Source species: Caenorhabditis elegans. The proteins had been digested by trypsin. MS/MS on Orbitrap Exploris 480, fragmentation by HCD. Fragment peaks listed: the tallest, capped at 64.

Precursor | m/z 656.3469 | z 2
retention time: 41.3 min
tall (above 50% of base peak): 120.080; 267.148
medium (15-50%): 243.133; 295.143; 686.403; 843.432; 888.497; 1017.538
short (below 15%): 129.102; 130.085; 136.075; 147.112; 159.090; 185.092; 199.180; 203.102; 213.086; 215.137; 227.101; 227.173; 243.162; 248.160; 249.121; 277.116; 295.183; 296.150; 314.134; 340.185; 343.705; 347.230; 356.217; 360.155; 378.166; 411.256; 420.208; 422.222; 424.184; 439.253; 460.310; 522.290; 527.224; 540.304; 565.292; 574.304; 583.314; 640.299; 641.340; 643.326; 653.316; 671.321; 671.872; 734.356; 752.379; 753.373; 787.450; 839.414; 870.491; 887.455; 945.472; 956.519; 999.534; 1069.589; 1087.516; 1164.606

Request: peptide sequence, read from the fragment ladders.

The uncharged mass of the precursor at m/z 656.3469 (2+) is 1310.679 Da.

y series from the C-terminal end, starting value H2O + H+ (19.018):
y1 147.112: +128.094 = K
y2 248.160: +101.048 = T
y3 347.230: +99.070 = V
y4 460.310: +113.080 = L/I
y6 686.403: +226.093 = a gap, perhaps E + P
y7 787.450: +101.047 = T
y8 888.497: +101.047 = T
y9 1017.538: +129.041 = E
y10 1164.606: +147.068 = F
MH+ - last y ion: 147.08 = F

From the N-terminus, the b series, with one proton (1.007) as its origin:
b2 295.143: +294.136 = a gap consistent with F + F
b3 424.184: +129.041 = E

These singly charged ions give only part of the sequence: FFETT(226.093 Da)LVTK. Any L could be I.

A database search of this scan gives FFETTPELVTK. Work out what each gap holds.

PE weighs 226.095, for the gap of 226.093.
The peptide's calculated mass is 1310.676 Da.

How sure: 0.99
Identified fragments:
y1	147.112
y2	248.160
y3	347.230
y4	460.310
y6	686.403
y6++	343.705
y7	787.450
y8	888.497
y9	1017.538
y10	1164.606
b2	295.143
b3	424.184
y1-H2O	129.102
y1-NH3	130.085
y8-H2O	870.491
y9-H2O	999.534
a2	267.148
internal-TT-H2O	185.092
internal-TT	203.102
internal-EL-CO	215.137
internal-PE	227.101
internal-EL	243.133
internal-FE-CO	249.121
internal-FE	277.116
internal-PEL	340.185
internal-FET-H2O	360.155
internal-FET	378.166
internal-PELV	439.253
imm F	120.080